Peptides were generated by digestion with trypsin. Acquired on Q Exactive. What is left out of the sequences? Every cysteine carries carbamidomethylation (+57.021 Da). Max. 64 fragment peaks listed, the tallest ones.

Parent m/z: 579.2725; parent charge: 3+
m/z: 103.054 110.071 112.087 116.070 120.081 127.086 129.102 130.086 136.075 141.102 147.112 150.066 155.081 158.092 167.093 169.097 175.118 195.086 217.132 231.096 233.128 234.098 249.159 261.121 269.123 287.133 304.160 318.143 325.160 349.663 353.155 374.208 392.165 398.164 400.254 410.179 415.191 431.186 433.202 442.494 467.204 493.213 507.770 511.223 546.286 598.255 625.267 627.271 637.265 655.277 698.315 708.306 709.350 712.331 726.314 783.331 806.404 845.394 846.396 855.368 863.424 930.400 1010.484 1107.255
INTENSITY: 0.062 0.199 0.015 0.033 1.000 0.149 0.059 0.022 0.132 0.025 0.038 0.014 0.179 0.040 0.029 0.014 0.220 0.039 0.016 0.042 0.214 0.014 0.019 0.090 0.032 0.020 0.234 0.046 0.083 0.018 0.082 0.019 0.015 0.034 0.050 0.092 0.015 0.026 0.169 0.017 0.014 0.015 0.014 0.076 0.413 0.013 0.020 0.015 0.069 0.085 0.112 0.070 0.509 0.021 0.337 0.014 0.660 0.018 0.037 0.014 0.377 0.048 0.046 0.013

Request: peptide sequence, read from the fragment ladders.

The neutral mass is 1734.796 Da for the 3+ precursor at m/z 579.2725.

Start at 19.018 (water plus a proton) and follow the y series from the C-terminus:
y1 175.118: +156.100 = R
y2 304.160: +129.042 = E
y3 433.202: +129.042 = E
y4 546.286: +113.084 = L/I
y5 709.350: +163.064 = Y
y6 806.404: +97.054 = P
y7 863.424: +57.020 = G
y8 1010.484: +147.060 = F
What is left from the last y ion to MH+: 725.32 = an unread stretch

From the N-terminus, the b series, with one proton (1.007) as its origin:
b? 353.155: +352.148 = an unread stretch
b? 410.179: +57.024 = G
b? 511.223: +101.044 = T
b? 598.255: +87.032 = S
b? 655.277: +57.022 = G
b? 726.314: +71.037 = A
b? 930.400: +204.086 = a gap that fits F + G (order open)

These singly charged ions give only part of the sequence: <gap 352.148>GTSGAFGPYLEER. L is written for L/I.

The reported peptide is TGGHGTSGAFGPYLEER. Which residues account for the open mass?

The gap of 352.148 is TGGH, calculated 352.150.
The peptide's calculated mass is 1734.796 Da.

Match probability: 0.99
Fragment annotation:
- 110.071: imm(H)
- 112.087: imm(R-NH3)
- 120.081: imm(F)
- 127.086: GP-CO internal
- 136.075: imm(Y)
- 155.081: GP internal
- 158.092: y1-NH3
- 167.093: GH-CO internal
- 175.118: y1
- 195.086: GH internal
- 233.128: PY-CO internal
- 261.121: PY internal
- 287.133: y2-NH3
- 304.160: y2
- 318.143: GPY internal
- 325.160: a4
- 353.155: b4
- 374.208: PYL internal
- 392.165: b5-H2O
- 410.179: b5
- 415.191: y3-H2O
- 433.202: y3
- 493.213: b6-H2O
- 511.223: b6
- 546.286: y4
- 598.255: b7
- 637.265: b8-H2O
- 655.277: b8
- 698.315: a9
- 708.306: b9-H2O
- 709.350: y5
- 726.314: b9
- 806.404: y6
- 846.396: y7-NH3
- 855.368: b10-H2O
- 863.424: y7
- 930.400: b11
- 1010.484: y8